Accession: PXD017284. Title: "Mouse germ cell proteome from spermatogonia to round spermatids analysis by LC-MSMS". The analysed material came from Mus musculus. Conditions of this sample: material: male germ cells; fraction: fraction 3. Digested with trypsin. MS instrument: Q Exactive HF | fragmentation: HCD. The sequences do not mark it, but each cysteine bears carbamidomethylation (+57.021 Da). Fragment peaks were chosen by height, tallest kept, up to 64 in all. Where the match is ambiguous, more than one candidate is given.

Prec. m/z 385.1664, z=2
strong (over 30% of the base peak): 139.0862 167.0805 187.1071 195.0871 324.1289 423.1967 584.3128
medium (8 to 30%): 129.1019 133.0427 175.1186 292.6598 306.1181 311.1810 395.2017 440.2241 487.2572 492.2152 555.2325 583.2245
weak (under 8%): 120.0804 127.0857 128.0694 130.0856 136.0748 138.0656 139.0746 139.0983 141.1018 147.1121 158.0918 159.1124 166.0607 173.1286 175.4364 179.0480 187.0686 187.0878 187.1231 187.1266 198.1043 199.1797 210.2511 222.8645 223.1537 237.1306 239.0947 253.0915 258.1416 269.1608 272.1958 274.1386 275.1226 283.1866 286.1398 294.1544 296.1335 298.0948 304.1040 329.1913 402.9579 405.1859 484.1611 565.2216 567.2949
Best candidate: HGEVCPA
ID confidence: 80%
Not ruled out: n/a
Neutral mass: 768.318 Da
Marked peaks: 133.0427 C(cam) immonium; 187.0686 internal GE; 187.1071 y2; 195.0871 b2; 286.1398 internal GEV; 296.1335 a3; 306.1181 b3-H2O; 324.1289 b3; 395.2017 a4; 405.1859 b4-H2O; 423.1967 b4; 555.2325 a5; 565.2216 b5-H2O; 583.2245 b5